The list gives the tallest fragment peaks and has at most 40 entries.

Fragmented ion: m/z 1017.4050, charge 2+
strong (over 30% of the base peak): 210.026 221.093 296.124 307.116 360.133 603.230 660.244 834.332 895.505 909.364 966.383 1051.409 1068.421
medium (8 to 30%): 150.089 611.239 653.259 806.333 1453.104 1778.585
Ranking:
1) NMGGPYGGGNYGPGGSGGSGGYGG (0.60)
2) other (0.40)
Precursor neutral mass: 2032.795 Da
What each peak is:
296.124: y3
611.239: y8
909.364: y12
966.383: y13
360.133: b4
1068.421: b11
603.230: b6-NH3
660.244: b7-NH3
1051.409: b11-NH3
221.093: internal YG

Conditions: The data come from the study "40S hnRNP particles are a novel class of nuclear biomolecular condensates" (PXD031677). The sample is from Homo sapiens. Digestion was done with trypsin.